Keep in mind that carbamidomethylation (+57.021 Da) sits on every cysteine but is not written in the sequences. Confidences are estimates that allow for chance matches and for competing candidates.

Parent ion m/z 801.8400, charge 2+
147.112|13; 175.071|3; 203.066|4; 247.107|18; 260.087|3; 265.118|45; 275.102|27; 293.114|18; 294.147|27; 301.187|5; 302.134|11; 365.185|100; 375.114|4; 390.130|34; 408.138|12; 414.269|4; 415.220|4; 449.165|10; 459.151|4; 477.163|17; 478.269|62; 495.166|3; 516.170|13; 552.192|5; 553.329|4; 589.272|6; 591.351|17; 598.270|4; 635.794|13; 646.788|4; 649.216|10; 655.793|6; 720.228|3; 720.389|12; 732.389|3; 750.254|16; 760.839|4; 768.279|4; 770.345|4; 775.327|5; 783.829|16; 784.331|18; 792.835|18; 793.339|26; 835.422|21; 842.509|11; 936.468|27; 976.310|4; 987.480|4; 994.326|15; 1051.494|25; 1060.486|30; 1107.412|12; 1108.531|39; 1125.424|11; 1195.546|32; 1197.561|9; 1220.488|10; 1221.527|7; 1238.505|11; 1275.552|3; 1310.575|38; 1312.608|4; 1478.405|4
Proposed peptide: EYDSGDTDEIIAM[Oxidation]K
Est. probability: 0.99
Mods: oxidation on M13 | Calculated monoisotopic mass: 1601.6767 Da | Protein: Nucleolar protein 8 (NOL8, Q76FK4) | Residues: 375-388 | Observed mass: 1601.665 Da | Residues whose order the peaks leave open: E1-Y2
Ion assignments:
147.112|13 "y_1"; 175.071|3 "int. DS-CO"; 203.066|4 "int. DS"; 247.107|18 "unknown"; 260.087|3 "int. DSG"; 265.118|45 "a_2"; 275.102|27 "b_2-H2O"; 293.114|18 "b_2"; 294.147|27 "y_2"; 301.187|5 "y_3-CH4SO"; 302.134|11 "unknown"; 365.185|100 "y_3"; 375.114|4 "int. DSGD"; 390.130|34 "b_3-H2O"; 408.138|12 "b_3"; 414.269|4 "y_4-CH4SO"; 415.220|4 "unknown"; 449.165|10 "unknown"; 459.151|4 "unknown"; 477.163|17 "b_4-H2O"; 478.269|62 "y_4"; 495.166|3 "b_4"; 516.170|13 "unknown"; 552.192|5 "b_5"; 553.329|4 "unknown"; 589.272|6 "y_11-H2O(2+)"; 591.351|17 "y_5"; 598.270|4 "y_11(2+)"; 635.794|13 "unknown"; 646.788|4 "y_12-H2O(2+)"; 649.216|10 "b_6-H2O"; 655.793|6 "y_12(2+)"; 720.228|3 "unknown"; 720.389|12 "y_6"; 732.389|3 "unknown"; 750.254|16 "b_7-H2O"; 760.839|4 "unknown"; 768.279|4 "unknown"; 770.345|4 "unknown"; 775.327|5 "unknown"; 783.829|16 "unknown"; 784.331|18 "unknown"; 792.835|18 "prec-H2O(2+)"; 793.339|26 "prec-NH3(2+)"; 835.422|21 "y_7"; 842.509|11 "unknown"; 936.468|27 "y_8"; 976.310|4 "unknown"; 987.480|4 "unknown"; 994.326|15 "b_9-H2O"; 1051.494|25 "y_9"; 1060.486|30 "unknown"; 1107.412|12 "b_10-H2O"; 1108.531|39 "unknown"; 1125.424|11 "b_10"; 1195.546|32 "y_11"; 1197.561|9 "unknown"; 1220.488|10 "b_11-H2O"; 1221.527|7 "unknown"; 1238.505|11 "b_11"; 1275.552|3 "unknown"; 1310.575|38 "y_12"; 1312.608|4 "unknown"; 1478.405|4 "unknown"

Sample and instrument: The sample was taken from Homo sapiens. Proteins were digested with trypsin. The spectra were recorded with HCD fragmentation.